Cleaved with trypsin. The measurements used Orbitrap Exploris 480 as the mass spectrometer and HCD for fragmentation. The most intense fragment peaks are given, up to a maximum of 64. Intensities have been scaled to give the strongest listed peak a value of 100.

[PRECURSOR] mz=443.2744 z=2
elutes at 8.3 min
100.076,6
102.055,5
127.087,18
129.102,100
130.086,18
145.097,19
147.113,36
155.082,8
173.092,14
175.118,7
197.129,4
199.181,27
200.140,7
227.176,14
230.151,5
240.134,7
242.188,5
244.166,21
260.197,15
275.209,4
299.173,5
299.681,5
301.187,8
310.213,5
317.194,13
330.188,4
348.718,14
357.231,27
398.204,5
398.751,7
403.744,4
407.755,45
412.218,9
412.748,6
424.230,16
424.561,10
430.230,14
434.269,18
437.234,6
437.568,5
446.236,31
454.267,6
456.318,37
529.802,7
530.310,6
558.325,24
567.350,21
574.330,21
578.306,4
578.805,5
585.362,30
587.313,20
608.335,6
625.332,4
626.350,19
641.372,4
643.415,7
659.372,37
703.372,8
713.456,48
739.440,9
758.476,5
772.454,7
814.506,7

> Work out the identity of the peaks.
147.113 y1 +K
260.197 y2 +I
456.318 y4 +PV
585.362 y5 +E
713.456 y6 +K
357.231 y6^2
814.506 y7 +T
407.755 y7^2
173.092 b2 +AT
301.187 b3 +K
430.230 b4 +E
626.350 b6 +PV
739.440 b7 +I
129.102 y1-H2O
130.086 y1-NH3
242.188 y2-H2O
567.350 y5-H2O
348.718 y6-NH3^2
398.751 y7-H2O^2
155.082 b2-H2O
412.218 b4-H2O
608.335 b6-H2O
145.097 a2
434.269 parent-H2O^2
197.129 internal PV
230.151 internal TK
310.213 internal PVI
454.267 internal KEPV
102.055 imm(E)

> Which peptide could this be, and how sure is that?
  ATKEPVIK (prob. 99%)
Likely also present: GPDKNLEKEAAR (3+, m/z 443.24): y1 175.118, y3 317.194, b4 398.204, y4 446.236, y5 574.330, b6 625.332, y6 703.372